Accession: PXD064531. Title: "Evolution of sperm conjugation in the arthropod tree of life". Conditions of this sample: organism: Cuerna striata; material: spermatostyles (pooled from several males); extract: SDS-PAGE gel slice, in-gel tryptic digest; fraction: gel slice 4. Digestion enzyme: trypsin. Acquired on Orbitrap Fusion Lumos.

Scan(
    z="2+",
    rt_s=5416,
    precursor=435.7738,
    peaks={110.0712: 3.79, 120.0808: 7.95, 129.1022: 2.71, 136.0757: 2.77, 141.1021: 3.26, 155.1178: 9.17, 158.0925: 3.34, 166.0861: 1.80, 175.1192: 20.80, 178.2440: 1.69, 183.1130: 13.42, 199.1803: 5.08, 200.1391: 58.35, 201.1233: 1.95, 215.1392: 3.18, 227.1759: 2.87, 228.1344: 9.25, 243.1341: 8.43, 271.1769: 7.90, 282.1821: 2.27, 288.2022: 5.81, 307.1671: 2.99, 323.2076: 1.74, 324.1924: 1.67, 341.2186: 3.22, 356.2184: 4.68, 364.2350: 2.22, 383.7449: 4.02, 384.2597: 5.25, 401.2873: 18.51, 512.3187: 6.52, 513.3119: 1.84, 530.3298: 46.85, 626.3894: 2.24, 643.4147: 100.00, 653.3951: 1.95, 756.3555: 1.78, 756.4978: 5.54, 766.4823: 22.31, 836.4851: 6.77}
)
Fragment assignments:
* 175.1192 = y1 +R
* 288.2022 = y2 +L
* 401.2873 = y3 +L
* 530.3298 = y4 +E
* 643.4147 = y5 +L
* 756.4978 = y6 +L
* 228.1344 = b2 +NL
* 341.2186 = b3 +L
* 158.0925 = y1-NH3
* 271.1769 = y2-NH3
* 384.2597 = y3-NH3
* 512.3187 = y4-H2O
* 626.3894 = y5-NH3
* 323.2076 = b3-H2O
* 324.1924 = b3-NH3
* 200.1391 = a2
* 199.1803 = LL-CO internal
* 215.1392 = LE-CO internal
* 227.1759 = LL internal
* 243.1341 = LE internal
* 356.2184 = LLE internal
Putative peptide: NLLELLR [0.50] / NIIEILR [0.50]
I/L variants: identical fragment masses.
Neutral mass: 869.533 Da